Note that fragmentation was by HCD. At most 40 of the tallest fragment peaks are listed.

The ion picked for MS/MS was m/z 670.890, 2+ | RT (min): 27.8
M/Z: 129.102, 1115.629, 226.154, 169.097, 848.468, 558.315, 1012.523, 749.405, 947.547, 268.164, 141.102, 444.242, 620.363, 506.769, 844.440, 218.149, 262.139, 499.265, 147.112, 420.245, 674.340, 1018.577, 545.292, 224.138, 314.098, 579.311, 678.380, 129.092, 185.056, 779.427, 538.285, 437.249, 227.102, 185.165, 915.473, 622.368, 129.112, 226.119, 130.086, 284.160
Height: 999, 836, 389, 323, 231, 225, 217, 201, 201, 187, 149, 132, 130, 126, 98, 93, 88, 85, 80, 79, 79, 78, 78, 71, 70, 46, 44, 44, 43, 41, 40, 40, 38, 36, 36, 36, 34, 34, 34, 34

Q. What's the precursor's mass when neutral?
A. Using (m/z − 1.00728) × 2, the mass is 1339.765 Da.

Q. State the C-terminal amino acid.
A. The residue is lysine (K).

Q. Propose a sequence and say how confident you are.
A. PKPAVVETVTTAK
Confidence: 99%

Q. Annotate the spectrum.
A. 129.10: y1-H2O; 130.09: y1-NH3; 141.10: internal PA-CO; 147.11: y1; 169.10: internal PA; 218.15: y2; 226.15: b2; 268.16: internal PAV; 420.25: y4; 558.32: y11 2+; 620.36: y6; 622.37: y12 2+; 749.41: y7; 848.47: y8; 947.55: y9; 1018.58: y10; 1115.63: y11

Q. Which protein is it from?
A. Methionine--tRNA ligase, cytoplasmic (MARS1, P56192), residues 826 to 838.

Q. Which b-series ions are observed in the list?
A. b2.

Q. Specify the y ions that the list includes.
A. y1, y2, y4, y6, y7, y8, y9, y10, y11 and y12.